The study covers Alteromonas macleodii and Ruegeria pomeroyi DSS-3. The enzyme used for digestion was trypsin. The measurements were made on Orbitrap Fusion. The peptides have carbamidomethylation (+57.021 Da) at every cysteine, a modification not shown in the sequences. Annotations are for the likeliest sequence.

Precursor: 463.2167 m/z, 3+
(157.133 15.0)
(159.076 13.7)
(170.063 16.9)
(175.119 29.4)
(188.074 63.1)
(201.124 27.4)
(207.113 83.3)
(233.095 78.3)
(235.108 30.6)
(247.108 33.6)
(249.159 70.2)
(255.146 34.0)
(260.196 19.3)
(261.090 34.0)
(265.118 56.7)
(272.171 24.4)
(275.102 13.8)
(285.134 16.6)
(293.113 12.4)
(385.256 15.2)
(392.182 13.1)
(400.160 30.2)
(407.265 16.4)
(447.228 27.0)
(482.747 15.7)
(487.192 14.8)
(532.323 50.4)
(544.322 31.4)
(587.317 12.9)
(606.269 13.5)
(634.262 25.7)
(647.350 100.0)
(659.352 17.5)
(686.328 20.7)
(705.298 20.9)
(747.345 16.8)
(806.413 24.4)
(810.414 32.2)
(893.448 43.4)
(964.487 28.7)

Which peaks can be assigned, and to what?
260.196 is y2, 407.265 is y3, 544.322 is y4, 659.352 is y5, 806.413 is y6, 893.448 is y7, 447.228 is y7^2, 964.487 is y8, 482.747 is y8^2, 261.090 is b2, 233.095 is a2, 400.160 is internal FDH, 487.192 is internal SFDH

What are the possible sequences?
MEYASFDHFLK 99%

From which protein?
Glycosyl transferase family 2 (SPOA0001, Q5LLM1, Ruegeria pomeroyi), residues 14 to 24.

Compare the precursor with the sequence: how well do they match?
The m/z should be 463.2166 in theory, so the error is +0.3 ppm.